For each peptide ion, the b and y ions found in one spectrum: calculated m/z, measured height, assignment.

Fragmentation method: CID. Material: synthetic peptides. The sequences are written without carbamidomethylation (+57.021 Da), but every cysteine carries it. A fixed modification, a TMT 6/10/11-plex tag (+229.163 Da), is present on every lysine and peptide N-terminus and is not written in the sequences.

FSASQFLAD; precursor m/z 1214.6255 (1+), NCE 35
377.239; 8 b1,
464.271; 17 b2,
465.234; 8 y4,
535.308; 25 b3,
593.293; 1 y5,
622.340; 27 b4,
680.325; 1 y6,
750.398; 65 b5,
751.362; 100 y7,
838.394; 2 y8,
897.467; 82 b6,
1010.551; 51 b7,
1081.588; 33 b8

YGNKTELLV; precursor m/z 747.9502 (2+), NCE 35
393.234; 3 b1,
461.282; 4 b4²⁺,
511.805; 6 b5²⁺,
564.298; 2 b3,
576.327; 39 b6²⁺,
632.869; 83 b7²⁺,
689.411; 100 b8²⁺,
921.556; 1 b4,
931.603; 1 y6,
1102.667; 6 y8

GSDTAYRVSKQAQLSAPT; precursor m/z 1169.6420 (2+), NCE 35
489.251; 2 b3,
826.462; 2 b11²⁺,
839.478; 2 y13²⁺,
861.981; 2 b12²⁺,
926.010; 13 b13²⁺,
982.552; 8 b14²⁺,
1026.068; 9 b15²⁺,
1061.586; 100 b16²⁺,
1110.113; 1 b17²⁺,
1722.954; 1 b12

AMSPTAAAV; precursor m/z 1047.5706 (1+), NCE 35
301.207; 3 b1,
432.245; 16 y5,
519.280; 37 b3,
529.298; 4 y6,
616.330; 2 y7,
717.380; 21 b5,
788.417; 60 b6,
859.455; 100 b7,
930.492; 95 b8

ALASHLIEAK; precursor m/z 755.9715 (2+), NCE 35
301.207; 32 b1,
355.213; 1 b5²⁺,
376.276; 54 y1,
401.765; 3 y5²⁺,
411.755; 1 b6²⁺,
414.291; 49 b2,
447.313; 79 y2,
470.295; 2 y6²⁺,
485.328; 48 b3,
513.811; 4 y7²⁺,
532.819; 3 b8²⁺,
549.329; 2 y8²⁺,
568.337; 4 b9²⁺,
572.361; 51 b4,
576.355; 72 y3,
605.871; 28 y9²⁺,
689.440; 100 y4,
709.419; 65 b5,
802.524; 68 y5,
822.503; 79 b6,
935.588; 60 b7,
939.582; 51 y6,
1026.615; 60 y7,
1064.630; 60 b8,
1097.652; 47 y8,
1135.667; 32 b9,
1210.736; 25 y9

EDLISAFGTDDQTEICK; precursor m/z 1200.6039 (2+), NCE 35
359.213; 7 b1,
376.276; 13 y1,
474.240; 98 b2,
536.306; 47 y2,
587.324; 71 b3,
649.390; 48 y3,
698.335; 2 y10²⁺,
700.408; 78 b4,
778.433; 16 y4,
787.440; 37 b5,
850.904; 2 y13²⁺,
858.477; 77 b6,
879.481; 21 y5,
1005.545; 66 b7,
1007.539; 81 y6,
1021.501; 1 y16²⁺,
1062.567; 25 b8,
1122.566; 100 y7,
1163.615; 21 b9,
1237.593; 28 y8,
1278.641; 70 b10,
1338.641; 22 y9,
1393.668; 71 b11,
1395.662; 94 y10,
1521.727; 12 b12,
1542.731; 62 y11,
1613.768; 38 y12,
1622.775; 2 b13,
1700.800; 67 y13,
1751.817; 21 b14,
1813.884; 13 y14,
1864.901; 18 b15,
1926.968; 18 y15

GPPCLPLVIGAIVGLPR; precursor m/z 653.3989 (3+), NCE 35
271.176; 2 y5²⁺,
272.172; 37 y2,
327.719; 5 y6²⁺,
384.244; 2 b2,
385.256; 83 y3,
442.277; 100 y4,
448.290; 3 y9²⁺,
481.297; 10 b3,
497.824; 12 y10²⁺,
541.346; 34 y5,
554.366; 15 y11²⁺,
602.892; 31 y12²⁺,
641.328; 49 b4,
725.467; 20 y7,
739.450; 2 y14²⁺,
754.412; 29 b5,
782.488; 39 y8,
787.976; 98 y15²⁺,
836.503; 3 y16²⁺,
851.465; 7 b6,
895.572; 17 y9,
964.549; 7 b7,
994.641; 3 y10,
1063.617; 37 b8,
1176.701; 5 b9,
1204.778; 3 y12

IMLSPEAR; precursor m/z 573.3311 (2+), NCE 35
175.119; 5 y1,
246.156; 63 y2,
343.254; 15 b1,
472.251; 4 y4,
474.295; 14 b2,
559.283; 10 y5,
587.379; 13 b3,
672.367; 10 y6,
674.411; 31 b4,
803.408; 34 y7,
900.506; 100 b6,
971.543; 11 b7

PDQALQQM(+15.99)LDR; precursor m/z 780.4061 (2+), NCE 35
290.146; 18 y2,
403.230; 2 y3,
442.250; 100 b2,
460.237; 1 y7²⁺,
550.265; 3 y4,
570.308; 13 b3,
641.346; 12 b4,
678.324; 6 y5,
754.430; 18 b5,
806.383; 17 y6,
882.488; 15 b6,
919.467; 6 y7,
990.504; 5 y8,
1010.547; 8 b7,
1118.562; 57 y9,
1157.582; 5 b8,
1233.589; 3 y10,
1270.666; 14 b9,
1385.693; 41 b10

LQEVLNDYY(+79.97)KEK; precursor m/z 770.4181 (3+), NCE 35
343.254; 5 b1,
376.276; 11 y1,
431.792; 2 y3²⁺,
471.313; 3 b2,
505.318; 2 y2,
553.307; 2 y4²⁺,
600.355; 7 b3,
634.838; 48 y5²⁺,
692.352; 6 y6²⁺,
699.424; 10 b4,
749.373; 100 y7²⁺,
805.915; 5 y8²⁺,
812.508; 4 b5,
855.449; 8 y9²⁺,
862.576; 5 y3,
902.968; 3 b10²⁺,
919.971; 2 y10²⁺,
926.551; 5 b6,
967.489; 13 b11²⁺,
1041.578; 26 b7,
1204.641; 1 b8,
1383.696; 3 y6